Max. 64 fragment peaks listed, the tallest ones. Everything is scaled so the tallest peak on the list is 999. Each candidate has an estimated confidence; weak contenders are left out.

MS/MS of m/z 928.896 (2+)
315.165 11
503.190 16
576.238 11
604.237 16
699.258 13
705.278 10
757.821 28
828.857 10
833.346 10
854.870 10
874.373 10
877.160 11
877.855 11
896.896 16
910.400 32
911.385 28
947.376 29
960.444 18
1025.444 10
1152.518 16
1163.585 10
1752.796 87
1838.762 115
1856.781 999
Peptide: GEGVC[Carbamidomethyl]TTQNSQQC[Carbamidomethyl]M[Oxidation]LK, highly likely
Modifications: carbamidomethylation on C5, carbamidomethylation on C13 and oxidation on M14
Chemical formula: C71H121N23O29S3
Calculated mass: 1855.7863 Da
Share of listed intensity explained: 77%
Bond coverage: 6 of 15
From protein: Acrosomal protein SP-10 (Acrv1, P50289)
Species: Mus musculus
Precursor neutral mass: 1855.777 Da
Order not fixed by the main ion series: G1-V4, S10-K16
Annotated peaks: b5 = 503.190; a6 = 576.238; b6 = 604.237; b7 = 705.278; y12^2+ = 757.821; b8 = 833.346; precursor-CH4SO^2+ = 896.896; y7 = 910.400; b9 = 947.376; y9 = 1152.518; precursor = 1856.781

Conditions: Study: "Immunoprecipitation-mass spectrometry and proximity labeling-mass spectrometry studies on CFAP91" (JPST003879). Organism of origin: Mus musculus. Sample details: method: nanoLC-MS/MS, timsTOF Pro. Proteolytic enzyme: trypsin.